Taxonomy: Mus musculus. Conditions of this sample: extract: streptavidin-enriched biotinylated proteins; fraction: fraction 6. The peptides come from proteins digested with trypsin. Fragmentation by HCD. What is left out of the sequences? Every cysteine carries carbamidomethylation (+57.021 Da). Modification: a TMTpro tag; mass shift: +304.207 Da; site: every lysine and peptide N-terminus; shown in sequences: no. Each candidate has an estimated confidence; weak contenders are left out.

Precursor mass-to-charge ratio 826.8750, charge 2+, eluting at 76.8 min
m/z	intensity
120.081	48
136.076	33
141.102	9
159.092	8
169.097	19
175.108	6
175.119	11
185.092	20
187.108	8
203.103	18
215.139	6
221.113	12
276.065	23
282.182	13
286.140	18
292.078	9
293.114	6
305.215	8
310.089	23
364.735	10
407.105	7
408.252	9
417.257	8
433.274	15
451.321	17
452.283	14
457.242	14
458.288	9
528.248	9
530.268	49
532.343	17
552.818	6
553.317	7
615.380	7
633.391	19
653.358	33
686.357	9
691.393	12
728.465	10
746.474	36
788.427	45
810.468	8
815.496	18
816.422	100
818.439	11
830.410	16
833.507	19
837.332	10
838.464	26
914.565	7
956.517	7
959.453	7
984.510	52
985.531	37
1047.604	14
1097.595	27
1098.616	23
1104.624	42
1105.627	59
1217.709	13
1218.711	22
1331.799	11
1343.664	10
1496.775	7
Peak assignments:
ion	m/z
y2	310.089
y7	837.332
b1	452.283
b4	653.358
b5	816.422
b7	984.510
b8	1097.595
b10	1343.664
y2-18	292.078
y3-18	407.105
a5	788.427
a7	956.517
internal PAL	282.182
internal PALMD	528.248
imm. F	120.081
imm. Y	136.076
whole tag	305.215
Candidate sequences:
#1 FSGGYPALMDCM 99%
Calculated monoisotopic mass: 1651.7369 Da
Precursor error: -0.9 ppm
Explained intensity: 37%
Bonds covered: 6 of 11
Source protein: Protein NipSnap homolog 1 (Nipsnap1, O55125)
Protein's organism: Mus musculus
Observed mass: 1651.735 Da
Cleavage: one end was not made by the enzyme
Residues the ladder does not order: S2-G4, P6-A7, M9-D10, C11-M12